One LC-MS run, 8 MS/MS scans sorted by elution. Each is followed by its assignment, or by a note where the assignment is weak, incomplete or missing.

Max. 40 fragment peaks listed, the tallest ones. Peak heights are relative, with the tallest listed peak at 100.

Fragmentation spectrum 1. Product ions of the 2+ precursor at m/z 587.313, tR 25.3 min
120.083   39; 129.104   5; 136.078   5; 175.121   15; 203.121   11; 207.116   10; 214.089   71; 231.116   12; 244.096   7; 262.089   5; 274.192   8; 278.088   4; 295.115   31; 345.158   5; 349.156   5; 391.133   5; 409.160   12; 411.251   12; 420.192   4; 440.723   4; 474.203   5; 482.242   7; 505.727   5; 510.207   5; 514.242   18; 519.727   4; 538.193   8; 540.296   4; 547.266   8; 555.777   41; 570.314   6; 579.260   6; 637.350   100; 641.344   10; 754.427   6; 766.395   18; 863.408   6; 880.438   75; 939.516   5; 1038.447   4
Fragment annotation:
y(1)-H2O+: 129.104
immonium Y: 136.078
a(2)+: 207.116
b(3)+: 349.156
b(4)+: 420.192
y(6)+: 570.314
y(7)+: 641.344
y(8)+: 754.427
y(10)+: 939.516
Best candidate: AYNAIAHGTGAK
Confidence in the match: highly likely
Another precursor seems to contribute: FM[+15.9949]NEPEHVR, charge 2, m/z 587.78; its peaks: y(1)+ 175.121, y(2)+ 274.192, b(2)+ 295.115, b(3)+ 409.160, y(3)+ 411.251, y(4)+ 540.296, y(5)+ 637.350, y(6)+ 766.395, y(7)+ 880.438

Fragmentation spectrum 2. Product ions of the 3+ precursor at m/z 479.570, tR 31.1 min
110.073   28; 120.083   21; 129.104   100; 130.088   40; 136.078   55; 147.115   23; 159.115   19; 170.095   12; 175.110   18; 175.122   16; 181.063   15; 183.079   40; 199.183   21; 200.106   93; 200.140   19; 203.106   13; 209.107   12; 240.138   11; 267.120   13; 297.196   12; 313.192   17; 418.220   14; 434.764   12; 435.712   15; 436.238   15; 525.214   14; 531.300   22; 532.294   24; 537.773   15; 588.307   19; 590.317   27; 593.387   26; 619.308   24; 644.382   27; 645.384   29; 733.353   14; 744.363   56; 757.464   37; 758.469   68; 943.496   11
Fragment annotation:
immonium F: 120.083
y(1)-NH3+: 130.088
y(1)+: 147.115
y(3)++: 203.106
y(10)++: 588.307
Best candidate: NM[+15.9949]PTFEAPKEEK
Confidence in the match: highly likely

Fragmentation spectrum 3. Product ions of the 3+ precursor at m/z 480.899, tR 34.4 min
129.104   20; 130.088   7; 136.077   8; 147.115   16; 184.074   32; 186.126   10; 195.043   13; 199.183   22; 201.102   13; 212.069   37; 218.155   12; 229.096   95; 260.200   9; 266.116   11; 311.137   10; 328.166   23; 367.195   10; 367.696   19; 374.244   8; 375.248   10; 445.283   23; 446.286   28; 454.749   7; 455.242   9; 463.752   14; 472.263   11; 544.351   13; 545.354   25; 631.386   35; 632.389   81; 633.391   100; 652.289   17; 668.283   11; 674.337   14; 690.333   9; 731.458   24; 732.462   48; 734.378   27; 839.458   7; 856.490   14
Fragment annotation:
y(1)-NH3+: 130.088
y(1)+: 147.115
y(6)+: 652.289
b(6)+: 690.333
Best candidate: LRDM[+15.9949]TGVGMMDAK
Confidence in the match: less likely
Alternative assignments: LRDMTGVGM[+15.9949]MDAK [less likely]; LRDMTGVGMM[+15.9949]DAK [less likely]
The doubt is over which residue is modified.

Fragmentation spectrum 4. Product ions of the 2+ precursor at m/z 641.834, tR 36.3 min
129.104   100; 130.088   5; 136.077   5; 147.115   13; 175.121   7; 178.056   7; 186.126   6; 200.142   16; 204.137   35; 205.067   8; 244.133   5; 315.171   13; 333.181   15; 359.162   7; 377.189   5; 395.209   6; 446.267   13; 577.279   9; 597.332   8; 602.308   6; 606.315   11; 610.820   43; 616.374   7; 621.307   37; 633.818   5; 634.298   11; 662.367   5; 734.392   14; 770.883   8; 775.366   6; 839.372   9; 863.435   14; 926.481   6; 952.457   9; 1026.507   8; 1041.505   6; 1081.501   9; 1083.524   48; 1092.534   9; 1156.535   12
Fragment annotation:
immonium Y: 136.077
y(1)+: 175.121
b(2)+: 200.142
y(3)+: 395.209
y(10)++: 606.315
y(5)+: 621.307
y(6)+: 734.392
y(7)+: 863.435
y(8)+: 1026.507
y(9)+: 1083.524
Best candidate: AKGYEIPEYGR
Confidence in the match: almost certain
Another precursor seems to contribute: KDDYM[+15.9949]GIIEGK, charge 2, m/z 642.82; its peaks: y(1)+ 147.115, y(2)+ 204.137, b(2)+ 244.133, y(3)+ 333.181, b(3)+ 359.162, y(4)+ 446.267, y(6)+ 616.374, b(7)+ 839.372, y(8)+ 926.481, b(8)+ 952.457, y(9)+ 1041.505, b(9)+ 1081.501, y(10)+ 1156.535

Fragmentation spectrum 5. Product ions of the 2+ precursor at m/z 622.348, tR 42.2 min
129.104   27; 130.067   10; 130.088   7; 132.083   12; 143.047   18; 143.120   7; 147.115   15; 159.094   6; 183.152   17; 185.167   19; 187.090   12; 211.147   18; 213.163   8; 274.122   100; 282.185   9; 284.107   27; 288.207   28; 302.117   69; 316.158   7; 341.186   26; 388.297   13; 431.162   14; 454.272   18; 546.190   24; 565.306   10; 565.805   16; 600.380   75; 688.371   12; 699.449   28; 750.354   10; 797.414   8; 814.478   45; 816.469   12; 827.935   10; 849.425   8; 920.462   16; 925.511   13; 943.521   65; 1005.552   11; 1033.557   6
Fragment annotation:
y(1)-H2O+: 129.104
y(1)-NH3+: 130.088
y(1)+: 147.115
a(2)+: 183.152
b(2)+: 211.147
y(3)-NH3+: 316.158
y(11)++: 565.805
y(7)+: 750.354
y(8)+: 849.425
y(9)+: 920.462
y(10)+: 1033.557
Best candidate: LPIAVVM[+15.9949]GNEGK
Confidence in the match: highly likely
Another precursor seems to contribute: DWEDVPDKIK, charge 2, m/z 622.82; its peaks: b(2)+ 302.117, y(3)+ 388.297, b(3)+ 431.162, b(4)+ 546.190, y(5)+ 600.380, y(6)+ 699.449, y(7)+ 814.478, y(8)+ 943.521

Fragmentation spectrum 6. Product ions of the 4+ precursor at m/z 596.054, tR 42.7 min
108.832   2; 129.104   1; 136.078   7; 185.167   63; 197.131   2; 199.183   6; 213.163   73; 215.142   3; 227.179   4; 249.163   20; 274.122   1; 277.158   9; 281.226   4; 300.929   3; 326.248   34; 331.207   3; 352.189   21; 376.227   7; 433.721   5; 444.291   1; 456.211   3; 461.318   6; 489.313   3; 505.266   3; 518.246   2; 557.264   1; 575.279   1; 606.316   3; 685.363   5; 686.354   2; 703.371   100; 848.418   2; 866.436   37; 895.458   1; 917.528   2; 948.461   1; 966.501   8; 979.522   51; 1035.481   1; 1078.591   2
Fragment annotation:
a(2)+: 215.142
y(9)++: 518.246
y(9)+: 1035.481
Best candidate: EIGTDKVTLEM[+15.9949]LSDDTENAKR
Confidence in the match: about even

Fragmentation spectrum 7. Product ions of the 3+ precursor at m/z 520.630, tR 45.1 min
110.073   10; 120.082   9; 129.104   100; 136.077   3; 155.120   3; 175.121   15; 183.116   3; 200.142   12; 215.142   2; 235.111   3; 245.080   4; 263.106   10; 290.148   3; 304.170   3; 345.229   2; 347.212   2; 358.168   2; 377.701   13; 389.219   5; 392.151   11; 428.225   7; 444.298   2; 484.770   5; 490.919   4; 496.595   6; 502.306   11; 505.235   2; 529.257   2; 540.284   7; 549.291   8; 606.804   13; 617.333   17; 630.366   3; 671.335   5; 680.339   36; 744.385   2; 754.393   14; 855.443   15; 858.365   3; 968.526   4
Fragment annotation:
immonium F: 120.082
y(1)+: 175.121
y(3)+: 345.229
y(4)+: 444.298
y(11)-NH3++: 549.291
y(6)+: 630.366
Best candidate: KLGFIGGQEGEVIGR
Confidence in the match: highly likely

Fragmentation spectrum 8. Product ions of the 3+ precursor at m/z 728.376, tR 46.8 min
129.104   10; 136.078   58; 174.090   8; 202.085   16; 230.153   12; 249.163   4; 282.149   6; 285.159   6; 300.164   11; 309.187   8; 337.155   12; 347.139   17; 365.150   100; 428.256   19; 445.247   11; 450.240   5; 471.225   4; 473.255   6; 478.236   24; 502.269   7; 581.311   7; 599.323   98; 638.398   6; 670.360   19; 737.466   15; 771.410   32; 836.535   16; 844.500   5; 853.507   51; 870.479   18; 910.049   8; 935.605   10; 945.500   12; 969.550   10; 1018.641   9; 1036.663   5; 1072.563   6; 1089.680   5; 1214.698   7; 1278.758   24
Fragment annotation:
immonium Y: 136.078
y(9)++: 473.255
y(9)+: 945.500
Best candidate: SSSKPYVMVC[+57.0215]VPSGVTEVEK
Confidence in the match: about even

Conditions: Sample conditions: material: bacterial cells; medium: meat simulation medium; time: exponential growth phase. Digestion protease: trypsin. Setup: Q Exactive HF-X, HCD.